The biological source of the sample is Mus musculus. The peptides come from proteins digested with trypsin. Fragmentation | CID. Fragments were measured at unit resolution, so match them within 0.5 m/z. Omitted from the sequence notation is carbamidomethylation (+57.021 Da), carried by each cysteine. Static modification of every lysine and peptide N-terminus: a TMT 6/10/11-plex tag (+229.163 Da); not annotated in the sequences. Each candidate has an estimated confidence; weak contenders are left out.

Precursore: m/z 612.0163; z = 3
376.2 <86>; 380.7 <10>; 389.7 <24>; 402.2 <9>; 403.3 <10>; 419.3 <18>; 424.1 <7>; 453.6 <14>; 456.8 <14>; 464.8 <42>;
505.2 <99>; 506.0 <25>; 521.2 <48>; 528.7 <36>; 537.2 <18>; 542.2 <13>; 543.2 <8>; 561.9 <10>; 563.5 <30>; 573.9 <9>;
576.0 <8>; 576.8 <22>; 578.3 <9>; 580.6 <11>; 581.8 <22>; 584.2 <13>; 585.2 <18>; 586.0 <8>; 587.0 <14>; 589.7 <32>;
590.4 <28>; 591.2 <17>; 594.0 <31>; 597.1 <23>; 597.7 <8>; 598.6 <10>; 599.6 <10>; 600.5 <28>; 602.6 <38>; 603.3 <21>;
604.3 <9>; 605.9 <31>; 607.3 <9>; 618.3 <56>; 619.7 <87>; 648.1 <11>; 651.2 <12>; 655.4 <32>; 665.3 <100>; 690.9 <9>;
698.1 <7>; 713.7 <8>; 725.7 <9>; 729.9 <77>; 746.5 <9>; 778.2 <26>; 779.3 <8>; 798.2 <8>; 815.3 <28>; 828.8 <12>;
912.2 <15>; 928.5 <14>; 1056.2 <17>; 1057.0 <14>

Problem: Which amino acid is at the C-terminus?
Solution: K (lysine).

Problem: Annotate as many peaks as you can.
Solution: 376.2 (y(1) +K); 505.2 (y(2) +E); 618.3 (y(3) +L); 778.2 (y(4) +C); 453.6 (y(5)^2 +Q); 590.4 (y(7)^2 +CL); 542.2 (b(3) +QLA); 655.4 (b(4) +L); 815.3 (b(5) +C); 928.5 (b(6) +L); 464.8 (b(6)^2); 528.7 (b(7)^2 +Q); 665.3 (b(9)^2 +CL); 729.9 (b(10)^2 +E); 605.9 (precursor-H2O^3); 506.0 (y(2) 13C); 779.3 (y(4) 13C)

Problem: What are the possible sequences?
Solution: {"QLALCLQCLEK": "high"}

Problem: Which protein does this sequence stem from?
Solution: Mediator of RNA polymerase II transcription subunit 24 (Med24, Q99K74), residues 157 to 167.

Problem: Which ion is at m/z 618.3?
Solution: The peak at m/z 618.3 is the ion y(3), which here means the last 3 residues (LEK), charge 1+.